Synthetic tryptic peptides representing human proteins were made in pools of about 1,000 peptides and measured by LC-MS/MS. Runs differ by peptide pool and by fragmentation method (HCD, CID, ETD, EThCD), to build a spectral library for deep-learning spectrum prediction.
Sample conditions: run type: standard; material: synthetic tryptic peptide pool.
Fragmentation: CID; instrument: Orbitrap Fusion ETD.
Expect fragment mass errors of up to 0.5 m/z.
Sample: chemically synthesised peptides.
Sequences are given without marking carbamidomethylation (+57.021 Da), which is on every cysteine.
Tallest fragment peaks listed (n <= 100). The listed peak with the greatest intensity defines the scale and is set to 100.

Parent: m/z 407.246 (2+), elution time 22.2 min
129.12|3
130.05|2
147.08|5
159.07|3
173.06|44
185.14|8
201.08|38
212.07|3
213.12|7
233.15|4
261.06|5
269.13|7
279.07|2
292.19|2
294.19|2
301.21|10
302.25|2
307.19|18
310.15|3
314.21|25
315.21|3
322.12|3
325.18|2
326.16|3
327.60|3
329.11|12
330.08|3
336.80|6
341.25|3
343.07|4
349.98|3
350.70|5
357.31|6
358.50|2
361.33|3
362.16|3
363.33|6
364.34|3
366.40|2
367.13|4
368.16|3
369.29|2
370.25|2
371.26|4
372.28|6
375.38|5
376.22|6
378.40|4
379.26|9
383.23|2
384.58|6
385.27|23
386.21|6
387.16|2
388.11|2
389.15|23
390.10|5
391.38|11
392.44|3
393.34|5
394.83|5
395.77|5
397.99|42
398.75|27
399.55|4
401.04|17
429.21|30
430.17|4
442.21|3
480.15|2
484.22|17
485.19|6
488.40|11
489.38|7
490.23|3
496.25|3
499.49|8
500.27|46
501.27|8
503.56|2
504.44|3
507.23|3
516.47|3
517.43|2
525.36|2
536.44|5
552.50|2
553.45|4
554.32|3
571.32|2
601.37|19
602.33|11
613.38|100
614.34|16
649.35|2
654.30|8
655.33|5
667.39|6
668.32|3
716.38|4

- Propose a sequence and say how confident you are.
  SLLAGPQK
Estimated confidence: 0.99
Next best: none found

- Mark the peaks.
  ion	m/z
y(6)	613.38
y(5)	500.27
a(2)	173.06
parent-H2O^2+	397.99
b(2)	201.08
y(4)	429.21
b(3)	314.21
b(4)	385.27
y(6)^2+	307.19
y(6) iso1	614.34
y(5) iso1	501.27
b(4) iso1	386.21
y(3)	372.28
b(7)	667.39
y(1)	147.08
y(4) iso1	430.17
b(5)	442.21
b(7)-H2O	649.35

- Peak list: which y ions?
  y1, y3, y4, y5 and y6.

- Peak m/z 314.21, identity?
  Peak m/z 314.21 -> b(3): the first 3 residues (SLL), charge 1+.